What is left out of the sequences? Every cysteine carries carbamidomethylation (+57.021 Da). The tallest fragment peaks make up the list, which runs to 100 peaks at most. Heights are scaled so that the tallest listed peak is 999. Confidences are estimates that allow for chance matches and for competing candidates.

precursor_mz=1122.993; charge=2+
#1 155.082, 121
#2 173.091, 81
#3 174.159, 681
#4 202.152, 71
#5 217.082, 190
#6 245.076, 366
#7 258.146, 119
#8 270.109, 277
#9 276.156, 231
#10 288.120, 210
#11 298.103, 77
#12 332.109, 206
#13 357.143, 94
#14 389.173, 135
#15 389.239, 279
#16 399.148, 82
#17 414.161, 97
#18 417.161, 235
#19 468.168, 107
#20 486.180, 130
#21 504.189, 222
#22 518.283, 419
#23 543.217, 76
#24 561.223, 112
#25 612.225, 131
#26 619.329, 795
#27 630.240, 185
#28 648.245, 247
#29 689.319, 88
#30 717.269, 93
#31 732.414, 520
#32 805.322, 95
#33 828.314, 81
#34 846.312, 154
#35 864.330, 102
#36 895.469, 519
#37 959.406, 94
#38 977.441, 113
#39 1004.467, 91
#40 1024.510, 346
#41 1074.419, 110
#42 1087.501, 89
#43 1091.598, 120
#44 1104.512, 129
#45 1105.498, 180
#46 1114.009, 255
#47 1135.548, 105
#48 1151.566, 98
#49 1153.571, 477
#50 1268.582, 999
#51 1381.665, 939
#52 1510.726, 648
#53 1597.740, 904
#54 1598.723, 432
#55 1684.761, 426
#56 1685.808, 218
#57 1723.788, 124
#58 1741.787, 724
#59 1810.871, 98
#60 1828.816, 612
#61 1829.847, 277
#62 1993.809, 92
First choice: ATDESGSSELDEEYLTELEK
Assignment confidence: 0.99
PTMs: none
Formula: C93H145N21O43
Matched intensity: 78%
Cleavages seen: 17 of 19
Observed mass: 2243.971 Da
Order taken from the database: A1-T2, E19-K20
Assignments: y2 at 276.156 | y3 at 389.239 | y4 at 518.283 | y5 at 619.329 | y6 at 732.414 | y7 at 895.469 | y8 at 1024.510 | y9 at 1153.571 | y10 at 1268.582 | y11 at 1381.665 | y12 at 1510.726 | y13 at 1597.740 | y14 at 1684.761 | y15 at 1741.787 | y16 at 1828.816 | b2 at 173.091 | b3 at 288.120 | b4 at 417.161 | b5 at 504.189 | b6 at 561.223 | b7 at 648.245 | b9 at 864.330 | y2-H2O at 258.146 | y9-H2O at 1135.548 | y15-H2O at 1723.788 | b2-H2O at 155.082 | b3-H2O at 270.109 | b4-H2O at 399.148 | b5-H2O at 486.180 | b7-H2O at 630.240 | b8-H2O at 717.269 | b9-H2O at 846.312 | b10-H2O at 959.406 | b11-H2O at 1074.419 | precursor-H2O++ at 1114.009 | internal TD at 217.082 | internal DE at 245.076 | internal DES at 332.109

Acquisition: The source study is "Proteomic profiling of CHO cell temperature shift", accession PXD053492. The material is from Cricetulus griseus. Recorded for this sample: strain: CHO-K1 (monoclonal antibody producing); material: cells; medium: SFM-II; treatment: temperature shift to 31 °C. Digestion: trypsin. Note that the data were acquired on Orbitrap Eclipse with HCD fragmentation.